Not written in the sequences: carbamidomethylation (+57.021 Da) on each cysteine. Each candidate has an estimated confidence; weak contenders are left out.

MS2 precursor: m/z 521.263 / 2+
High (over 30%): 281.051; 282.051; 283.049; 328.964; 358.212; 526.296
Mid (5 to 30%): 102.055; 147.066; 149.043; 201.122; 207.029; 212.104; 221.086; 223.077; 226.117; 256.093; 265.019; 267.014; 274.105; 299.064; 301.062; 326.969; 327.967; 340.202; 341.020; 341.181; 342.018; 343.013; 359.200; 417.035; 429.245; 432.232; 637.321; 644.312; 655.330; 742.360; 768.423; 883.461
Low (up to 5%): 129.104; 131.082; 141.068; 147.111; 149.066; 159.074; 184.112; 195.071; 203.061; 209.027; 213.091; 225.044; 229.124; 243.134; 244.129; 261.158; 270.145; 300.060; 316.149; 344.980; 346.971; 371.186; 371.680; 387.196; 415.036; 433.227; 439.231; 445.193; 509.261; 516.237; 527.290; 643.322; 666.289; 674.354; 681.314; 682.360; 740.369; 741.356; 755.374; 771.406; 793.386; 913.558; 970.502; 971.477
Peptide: ASDLEPAPNK (prob. 0.99)
Modified residues: none; Bonds covered: 9 of 9; Neutral mass: 1040.511 Da; Residues whose order the peaks leave open: none
Ions assigned: 358.212 -> y3, 526.296 -> y5, 256.093 -> b3-H2O, 274.105 -> b3, 883.461 -> y8, 341.181 -> y3-NH3, 429.245 -> y4, 768.423 -> y7, 637.321 -> y6-H2O, 655.330 -> y6, 102.055 -> imm E, 316.149 -> int SDL, 129.104 -> y1-H2O, 131.082 -> a2, 261.158 -> y2, 159.074 -> b2, 970.502 -> y9, 141.068 -> b2-H2O, 445.193 -> int SDLE, 147.111 -> y1, 244.129 -> y2-NH3, 516.237 -> b5, 433.227 -> y8-H2O++

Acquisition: Sample species: Oryctolagus cuniculus cuniculus. Sample details: strain: paternal line R; material: spermatozoa. Proteins were cut into peptides with trypsin. Data acquired on TripleTOF 5600.